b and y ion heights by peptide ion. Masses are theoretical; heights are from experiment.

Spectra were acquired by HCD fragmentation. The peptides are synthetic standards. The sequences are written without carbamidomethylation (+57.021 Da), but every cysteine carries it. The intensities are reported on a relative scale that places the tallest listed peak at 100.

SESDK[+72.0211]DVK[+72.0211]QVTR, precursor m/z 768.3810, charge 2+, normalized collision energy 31
175.119 44 y1
217.082 62 b2
276.167 66 y2
304.114 16 b3
375.235 36 y3
401.743 1 y6^2
419.141 11 b4
503.294 60 y4
559.314 13 y8^2
619.257 7 b5
630.801 1 b10^2
660.344 3 y10^2
681.325 1 b11^2
703.410 95 y5
724.865 1 y11^2
734.284 7 b6
802.478 48 y6
833.352 8 b7
917.505 100 y7
1033.468 5 b8
1117.621 27 y8
1161.527 2 b9
1232.648 14 y9
1260.595 2 b10
1319.680 44 y10

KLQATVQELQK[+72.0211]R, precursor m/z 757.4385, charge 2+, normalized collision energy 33
175.119 29 y1
242.186 15 b2
370.245 17 b3
375.235 10 y2
441.282 11 b4
503.294 21 y3
542.330 10 b5
616.378 28 y4
636.849 5 y10^2
641.398 7 b6
745.420 30 y5
769.457 4 b7
873.479 69 y6
898.499 4 b8
972.547 57 y7
1011.583 3 b9
1073.595 87 y8
1139.642 3 b10
1144.632 100 y9
1272.691 85 y10
1339.758 2 b11
1385.775 53 y11

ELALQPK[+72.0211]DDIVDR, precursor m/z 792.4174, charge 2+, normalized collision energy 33
175.119 20 y1
243.134 18 b2
290.146 3 y2
314.171 32 b3
389.214 3 y3
427.255 4 b4
502.298 10 y4
515.264 11 y8^2
617.325 10 y5
732.352 6 y6
932.468 4 y7
1029.521 100 y8
1157.580 14 y9
1270.664 7 y10
1341.701 5 y11

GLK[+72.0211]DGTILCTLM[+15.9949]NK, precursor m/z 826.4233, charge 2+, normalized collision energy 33
147.113 27 y1
171.113 34 b2
261.156 44 y2
371.229 100 b3
408.191 80 y3
486.256 16 b4
521.275 48 y4
543.277 7 b5
622.323 52 y5
644.325 11 b6
757.409 5 b7
895.438 4 y7
1166.591 25 y10

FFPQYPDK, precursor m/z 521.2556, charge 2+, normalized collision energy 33
147.113 17 y1
262.140 5 y2
295.144 10 b2
359.193 50 y3
374.187 44 y6^2
447.721 3 y7^2
522.256 47 y4
650.314 10 y5
747.367 100 y6
894.436 5 y7